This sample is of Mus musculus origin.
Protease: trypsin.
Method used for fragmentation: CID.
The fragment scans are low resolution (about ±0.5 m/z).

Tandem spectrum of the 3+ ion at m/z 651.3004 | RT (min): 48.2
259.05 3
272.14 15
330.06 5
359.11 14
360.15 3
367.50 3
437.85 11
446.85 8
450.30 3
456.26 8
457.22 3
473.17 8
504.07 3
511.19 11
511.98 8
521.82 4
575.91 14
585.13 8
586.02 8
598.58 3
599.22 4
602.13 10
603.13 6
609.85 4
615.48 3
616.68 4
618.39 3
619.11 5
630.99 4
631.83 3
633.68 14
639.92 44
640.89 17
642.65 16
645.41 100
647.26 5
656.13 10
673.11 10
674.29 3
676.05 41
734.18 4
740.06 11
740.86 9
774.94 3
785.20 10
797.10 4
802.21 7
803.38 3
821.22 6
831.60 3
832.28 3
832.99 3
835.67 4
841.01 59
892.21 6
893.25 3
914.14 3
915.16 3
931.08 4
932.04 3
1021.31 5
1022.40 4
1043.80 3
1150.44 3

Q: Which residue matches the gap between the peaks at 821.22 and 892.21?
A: Observed 70.99, residue mass 71.04, matched to alanine (A).

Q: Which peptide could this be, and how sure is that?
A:
1. (+229.16)-GTC(+57.02)VSSAEEEAENSPR (confidence 0.99)

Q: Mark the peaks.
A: 259.05: a1, 272.14: y2, 359.11: y3, 446.85: b7^2, 473.17: y4, 511.19: b8^2, 575.91: b9^2, 585.13: y5-NH3, 602.13: y5, 609.85: y11^2, 639.92: b10^2, 645.41: p-H2O^3, 647.26: b4, 656.13: y6-NH3, 673.11: y6, 674.29: y6 isotope, 676.05: b11^2, 734.18: b5, 740.06: b12^2, 785.20: y7-NH3, 802.21: y7, 821.22: b6, 841.01: b14^2, 892.21: b7, 893.25: b7 isotope, 1021.31: b8, 1022.40: b8 isotope, 1150.44: b9

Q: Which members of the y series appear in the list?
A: y2, y3, y4, y5, y6, y7 and y11.

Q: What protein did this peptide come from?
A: Ephrin type-A receptor 7 (Epha7, Q61772), residues 232 to 247.

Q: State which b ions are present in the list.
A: b4, b5, b6, b7, b8, b9, b10, b11, b12 and b14.

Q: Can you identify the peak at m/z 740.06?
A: At m/z 740.06: b12^2, corresponding to the first 12 residues (GTCVSSAEEEAE), charge 2+.